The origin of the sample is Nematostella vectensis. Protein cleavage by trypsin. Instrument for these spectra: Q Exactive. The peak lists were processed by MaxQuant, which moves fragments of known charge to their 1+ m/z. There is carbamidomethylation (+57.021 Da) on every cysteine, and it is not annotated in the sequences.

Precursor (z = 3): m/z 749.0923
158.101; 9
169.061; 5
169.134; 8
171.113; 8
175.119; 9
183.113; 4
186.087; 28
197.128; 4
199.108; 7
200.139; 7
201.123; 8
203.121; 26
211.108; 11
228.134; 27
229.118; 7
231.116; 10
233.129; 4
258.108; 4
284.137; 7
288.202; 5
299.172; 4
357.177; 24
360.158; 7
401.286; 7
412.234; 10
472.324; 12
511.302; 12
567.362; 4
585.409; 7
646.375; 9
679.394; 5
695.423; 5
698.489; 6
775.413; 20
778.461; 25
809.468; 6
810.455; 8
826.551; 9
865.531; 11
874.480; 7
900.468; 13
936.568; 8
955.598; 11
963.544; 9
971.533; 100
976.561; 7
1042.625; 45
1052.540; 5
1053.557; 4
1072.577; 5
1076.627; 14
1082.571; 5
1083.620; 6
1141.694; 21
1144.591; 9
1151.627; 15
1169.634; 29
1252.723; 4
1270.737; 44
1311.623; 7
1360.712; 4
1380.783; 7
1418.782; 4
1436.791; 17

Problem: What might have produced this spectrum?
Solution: ANIPWKVPGLPTPVENMILR (99%)

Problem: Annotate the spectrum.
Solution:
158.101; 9 [?]
169.061; 5 [b(2)-NH3]
169.134; 8 [?]
171.113; 8 [?]
175.119; 9 [y(1)]
183.113; 4 [?]
186.087; 28 [b(2)]
197.128; 4 [?]
199.108; 7 [?]
200.139; 7 [?]
201.123; 8 [?]
203.121; 26 [?]
211.108; 11 [?]
228.134; 27 [?]
229.118; 7 [?]
231.116; 10 [?]
233.129; 4 [?]
258.108; 4 [?]
284.137; 7 [?]
288.202; 5 [y(2)]
299.172; 4 [b(3)]
357.177; 24 [?]
360.158; 7 [?]
401.286; 7 [y(3)]
412.234; 10 [int PWK]
472.324; 12 [?]
511.302; 12 [int PWKV]
567.362; 4 [?]
585.409; 7 [?]
646.375; 9 [y(5)]
679.394; 5 [?]
695.423; 5 [?]
698.489; 6 [?]
775.413; 20 [y(6)]
778.461; 25 [?]
809.468; 6 [b(7)]
810.455; 8 [?]
826.551; 9 [?]
865.531; 11 [?]
874.480; 7 [y(7)]
900.468; 13 [?]
936.568; 8 [?]
955.598; 11 [?]
963.544; 9 [b(9)]
971.533; 100 [y(8)]
976.561; 7 [?]
1042.625; 45 [?]
1052.540; 5 [?]
1053.557; 4 [?]
1072.577; 5 [y(9)]
1076.627; 14 [b(10)]
1082.571; 5 [?]
1083.620; 6 [?]
1141.694; 21 [?]
1144.591; 9 [?]
1151.627; 15 [y(10)-H2O]
1169.634; 29 [y(10)]
1252.723; 4 [?]
1270.737; 44 [?]
1311.623; 7 [?]
1360.712; 4 [?]
1380.783; 7 [?]
1418.782; 4 [y(13)-H2O]
1436.791; 17 [y(13)]

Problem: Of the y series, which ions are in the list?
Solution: y1, y2, y3, y5, y6, y7, y8, y9, y10 and y13.

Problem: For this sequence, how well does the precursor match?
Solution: With a calculated m/z of 749.0890, the error comes to +4.4 ppm.

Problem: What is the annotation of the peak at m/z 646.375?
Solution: m/z 646.375 is identified as y(5), representing the last 5 residues (NMILR), charge 1+.